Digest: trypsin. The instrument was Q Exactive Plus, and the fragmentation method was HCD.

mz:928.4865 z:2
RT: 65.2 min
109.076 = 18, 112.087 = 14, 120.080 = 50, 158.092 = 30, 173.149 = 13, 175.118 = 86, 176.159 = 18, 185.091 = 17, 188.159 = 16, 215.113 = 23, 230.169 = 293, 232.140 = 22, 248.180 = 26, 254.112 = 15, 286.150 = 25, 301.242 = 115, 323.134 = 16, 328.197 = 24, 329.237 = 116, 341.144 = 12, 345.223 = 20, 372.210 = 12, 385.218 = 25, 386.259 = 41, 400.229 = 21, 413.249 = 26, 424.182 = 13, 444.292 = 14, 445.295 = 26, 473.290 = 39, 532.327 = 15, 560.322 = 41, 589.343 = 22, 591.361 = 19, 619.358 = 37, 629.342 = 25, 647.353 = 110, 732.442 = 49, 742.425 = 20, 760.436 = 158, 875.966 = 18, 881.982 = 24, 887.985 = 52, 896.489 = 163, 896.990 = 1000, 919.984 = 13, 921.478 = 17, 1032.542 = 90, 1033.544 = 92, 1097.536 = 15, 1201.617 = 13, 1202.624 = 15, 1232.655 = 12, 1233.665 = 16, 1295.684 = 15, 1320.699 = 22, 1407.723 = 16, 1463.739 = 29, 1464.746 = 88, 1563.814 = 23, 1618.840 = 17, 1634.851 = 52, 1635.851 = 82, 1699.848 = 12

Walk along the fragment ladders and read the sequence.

The precursor at m/z 928.4865, charge 2+, has a neutral mass of 1854.958 Da.

y ions: C-terminus first, starting mass water plus a proton (19.018):
y1 175.118: +156.100 = R
y2 232.140: +57.022 = G
y3 345.223: +113.083 = L/I
y4 444.292: +99.069 = V
y5 591.361: +147.069 = F
Difference between MH+ and the last y ion: 1264.60 = an unread stretch

The b series goes from the N-terminus, and its starting value is a proton (1.007):
b1 329.237: +328.230 = V with the terminal +229.16
b2 386.259: +57.022 = G
b3 473.290: +87.031 = S
b4 560.322: +87.032 = S
b5 647.353: +87.031 = S
b6 760.436: +113.083 = L/I

Between the cleavages of b 760.436 and y 591.361, by the precursor mass: 505.18 = an unread stretch

That gives [+229.1629]-VGSSSL[505.18 Da]FVLGR; these steps do not settle the rest. Mass does not tell L from I, so L stands for either.

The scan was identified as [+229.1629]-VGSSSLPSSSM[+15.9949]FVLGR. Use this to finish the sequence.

505.18 Da is PSSSM[+15.9949], whose residues add up to 505.184.
Calculated mass 1854.971 Da; observed 1854.958 Da.

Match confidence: high, 99%
Matched peaks: immonium R-NH3 (112.087), immonium F (120.080), y1-NH3 (158.092), y1 (175.118), y2-NH3 (215.113), whole tag (230.169), y2 (232.140), a1 (301.242), y3-NH3 (328.197), b1 (329.237), y3 (345.223), b2 (386.259), y4 (444.292), a3 (445.295), b3 (473.290), a4 (532.327), b4 (560.322), y5 (591.361), a5 (619.358), b5-H2O (629.342), b5 (647.353), a6 (732.442), b6-H2O (742.425), b6 (760.436), precursor-CH4SO++ (896.489), precursor-NH3++ (919.984), y10-CH4SO (1032.542), y10-CH4SO iso1 (1033.544), b11-CH4SO (1201.617), b11-CH4SO iso1 (1202.624), y12-CH4SO (1232.655), y12-CH4SO iso1 (1233.665), y15-CH4SO (1463.739)